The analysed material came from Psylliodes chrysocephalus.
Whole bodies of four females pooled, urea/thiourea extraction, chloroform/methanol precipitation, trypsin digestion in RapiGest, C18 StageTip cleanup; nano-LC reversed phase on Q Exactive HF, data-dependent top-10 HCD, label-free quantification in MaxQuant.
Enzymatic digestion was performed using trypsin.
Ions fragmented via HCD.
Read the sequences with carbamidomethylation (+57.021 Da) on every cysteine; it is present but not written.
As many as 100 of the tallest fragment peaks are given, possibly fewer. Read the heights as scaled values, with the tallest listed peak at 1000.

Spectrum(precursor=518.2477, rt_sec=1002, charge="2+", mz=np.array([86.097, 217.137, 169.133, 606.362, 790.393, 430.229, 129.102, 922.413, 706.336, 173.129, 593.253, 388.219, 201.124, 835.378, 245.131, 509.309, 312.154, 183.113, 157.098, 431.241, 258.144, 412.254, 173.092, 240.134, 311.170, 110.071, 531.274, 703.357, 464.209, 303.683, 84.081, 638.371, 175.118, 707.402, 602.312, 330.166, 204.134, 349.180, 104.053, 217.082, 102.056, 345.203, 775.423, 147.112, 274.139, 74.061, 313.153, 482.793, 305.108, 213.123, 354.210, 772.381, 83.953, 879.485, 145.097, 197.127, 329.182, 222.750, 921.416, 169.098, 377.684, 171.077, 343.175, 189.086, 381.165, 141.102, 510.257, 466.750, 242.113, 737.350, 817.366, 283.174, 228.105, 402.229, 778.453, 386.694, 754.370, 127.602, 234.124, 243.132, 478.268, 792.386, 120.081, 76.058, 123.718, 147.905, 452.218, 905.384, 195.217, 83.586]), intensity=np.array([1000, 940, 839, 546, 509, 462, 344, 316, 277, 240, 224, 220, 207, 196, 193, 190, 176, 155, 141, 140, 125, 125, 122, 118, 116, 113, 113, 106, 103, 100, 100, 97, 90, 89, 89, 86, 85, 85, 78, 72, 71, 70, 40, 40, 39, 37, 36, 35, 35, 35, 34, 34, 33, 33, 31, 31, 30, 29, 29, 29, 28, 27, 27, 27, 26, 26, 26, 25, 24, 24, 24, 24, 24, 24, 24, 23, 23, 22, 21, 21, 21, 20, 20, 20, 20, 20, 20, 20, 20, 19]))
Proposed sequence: ISELEDSSR
Posterior probability: 90%
Mods: none; Molecular formula: C41H70N12O19; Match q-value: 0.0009; Source protein: Titin (PSYICH_LOCUS13344, A0A9P0D1M7); Residues whose order the peaks leave open: none
Marked peaks: 175.118 [y1], 349.180 [y3], 464.209 [y4], 593.253 [y5], 706.336 [y6], 835.378 [y7], 922.413 [y8], 201.124 [b2], 330.166 [b3], 817.366 [y7-18], 905.384 [y8-17], 183.113 [b2-18], 312.154 [b3-18], 173.129 [a2], 86.097 [L/I immonium], 102.056 [E immonium]
Further peaks fit a co-eluting peptide: GVTATPPPPAK [z=2] - 147.112 [y1], 157.098 [b2], 258.144 [b3], 329.182 [b4], 412.254 [y4], 430.229 [b5], 509.309 [y5], 606.362 [y6]